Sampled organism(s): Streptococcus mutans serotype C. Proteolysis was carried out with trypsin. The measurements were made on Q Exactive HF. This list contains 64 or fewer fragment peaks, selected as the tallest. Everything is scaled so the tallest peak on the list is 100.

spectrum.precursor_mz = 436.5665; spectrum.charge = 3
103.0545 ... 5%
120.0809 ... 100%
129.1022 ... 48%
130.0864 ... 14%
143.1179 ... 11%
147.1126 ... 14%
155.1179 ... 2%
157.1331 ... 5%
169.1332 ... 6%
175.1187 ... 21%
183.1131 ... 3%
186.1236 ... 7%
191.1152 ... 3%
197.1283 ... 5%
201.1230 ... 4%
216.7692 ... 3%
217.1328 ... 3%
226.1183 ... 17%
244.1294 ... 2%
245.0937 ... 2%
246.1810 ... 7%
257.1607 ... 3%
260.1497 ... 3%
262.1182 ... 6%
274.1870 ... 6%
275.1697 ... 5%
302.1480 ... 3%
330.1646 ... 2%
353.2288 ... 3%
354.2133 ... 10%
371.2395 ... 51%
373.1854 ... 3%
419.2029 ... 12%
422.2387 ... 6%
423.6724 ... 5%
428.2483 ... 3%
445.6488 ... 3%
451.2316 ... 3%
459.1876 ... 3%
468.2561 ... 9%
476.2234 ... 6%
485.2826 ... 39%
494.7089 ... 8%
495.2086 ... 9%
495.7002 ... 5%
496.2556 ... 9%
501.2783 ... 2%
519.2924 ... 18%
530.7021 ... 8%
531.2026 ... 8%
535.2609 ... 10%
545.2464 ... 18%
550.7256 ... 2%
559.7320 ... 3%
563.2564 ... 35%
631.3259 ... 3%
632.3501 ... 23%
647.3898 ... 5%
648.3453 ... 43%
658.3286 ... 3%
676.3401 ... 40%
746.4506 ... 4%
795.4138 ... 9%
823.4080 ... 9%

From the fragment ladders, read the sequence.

At charge 3+, a precursor m/z of 436.5665 gives a neutral mass of 1306.678 Da.

Reading from the C-terminal end, the y series starts at water plus a proton (19.018):
y1 175.1187: +156.1009 = R
y2 274.1870: +99.0683 = V
y3 371.2395: +97.0525 = P
y4 485.2826: +114.0431 = N
y5 632.3501: +147.0675 = F
Going from the last y ion to the whole peptide (MH+): 675.33 = a gap, left open

We read the b series from the N-terminus, starting from a proton (1.007):
b? 419.2029: +418.1956 = a gap, left open
b? 476.2234: +57.0205 = G
b? 563.2564: +87.0330 = S
b? 676.3401: +113.0837 = L/I
b? 823.4080: +147.0679 = F

Result: <gap 418.1956>GSLFNPVR, incomplete where a mass is shown. Read L as L or I.

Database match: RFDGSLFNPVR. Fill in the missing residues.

The gap of 418.1956 is RFD, calculated 418.196.
Peptide mass: 1306.678 Da (calculated).

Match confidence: 99%
Annotated peaks: 120.0809 immonium F, 371.2395 y3, 648.3453 a6, 676.3401 b6, 485.2826 y4, 563.2564 b5, 632.3501 y5, 175.1187 y1, 545.2464 b5-H2O, 419.2029 b3, 535.2609 a5, 354.2133 y3-NH3, 468.2561 y4-NH3, 795.4138 a7, 823.4080 b7, 186.1236 y3++, 169.1332 int(PV-CO), 476.2234 b4, 262.1182 int(FN), 274.1870 y2, 197.1283 int(PV), 201.1230 int(SL), 658.3286 b6-H2O, 257.1607 y2-NH3, 353.2288 y3-H2O, 183.1131 int(SL-H2O)
Apparently also in the isolation window: KAIDKLTDIVKPFGAK (4+, m/z 436.76): 147.1126 y1, 275.1697 y3, 422.2387 y4, 428.2483 b4, 519.2924 y5, 647.3898 y6, 746.4506 y7